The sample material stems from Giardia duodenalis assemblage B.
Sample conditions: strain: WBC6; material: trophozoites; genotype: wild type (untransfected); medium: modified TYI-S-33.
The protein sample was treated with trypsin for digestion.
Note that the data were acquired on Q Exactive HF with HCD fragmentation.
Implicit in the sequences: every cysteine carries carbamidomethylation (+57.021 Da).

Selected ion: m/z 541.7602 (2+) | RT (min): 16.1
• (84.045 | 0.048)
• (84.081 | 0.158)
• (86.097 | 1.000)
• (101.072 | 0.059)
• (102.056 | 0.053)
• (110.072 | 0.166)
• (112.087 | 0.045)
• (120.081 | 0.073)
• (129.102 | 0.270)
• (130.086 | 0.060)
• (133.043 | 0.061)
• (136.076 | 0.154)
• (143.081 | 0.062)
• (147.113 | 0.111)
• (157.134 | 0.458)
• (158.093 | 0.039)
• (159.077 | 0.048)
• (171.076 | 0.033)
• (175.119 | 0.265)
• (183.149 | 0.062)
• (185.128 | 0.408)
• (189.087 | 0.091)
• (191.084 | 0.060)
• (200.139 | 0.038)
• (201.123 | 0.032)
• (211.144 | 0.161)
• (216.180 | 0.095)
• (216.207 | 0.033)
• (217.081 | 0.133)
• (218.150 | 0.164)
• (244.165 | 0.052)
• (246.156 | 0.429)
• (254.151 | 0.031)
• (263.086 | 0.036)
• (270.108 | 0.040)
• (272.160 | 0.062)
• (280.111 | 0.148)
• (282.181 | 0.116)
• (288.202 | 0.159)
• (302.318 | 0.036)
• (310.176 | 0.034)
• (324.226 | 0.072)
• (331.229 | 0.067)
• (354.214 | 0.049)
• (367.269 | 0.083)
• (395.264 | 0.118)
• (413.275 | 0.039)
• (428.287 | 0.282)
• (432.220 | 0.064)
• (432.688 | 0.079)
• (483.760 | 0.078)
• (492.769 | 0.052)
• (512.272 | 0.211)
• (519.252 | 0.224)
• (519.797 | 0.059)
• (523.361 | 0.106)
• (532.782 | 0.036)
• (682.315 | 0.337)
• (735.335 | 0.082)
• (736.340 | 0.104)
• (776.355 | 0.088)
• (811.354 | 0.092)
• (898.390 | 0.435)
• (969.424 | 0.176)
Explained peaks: 84.05 [immonium E-H2O], 86.10 [immonium L/I], 102.06 [immonium E], 112.09 [immonium R-NH3], 136.08 [immonium Y], 157.13 [a2], 158.09 [y1-NH3], 159.08 [int. AS], 175.12 [y1], 185.13 [b2], 189.09 [int. SE-CO], 217.08 [int. SE], 244.17 [a3], 246.16 [y2], 254.15 [b3-H2O], 272.16 [b3], 432.22 [y4], 519.25 [y5], 682.32 [y6], 811.35 [y7], 898.39 [y8], 969.42 [y9]
Sequence: IASEYSADAR
Posterior probability: 0.99
Alternative assignments: none close
Modified residues: none
Calculated mass: 1081.5040 Da
Backbone bonds with an ion: 8 of 9
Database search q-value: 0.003
Neutral mass: 1081.506 Da
Residues whose order the peaks leave open: A7-D8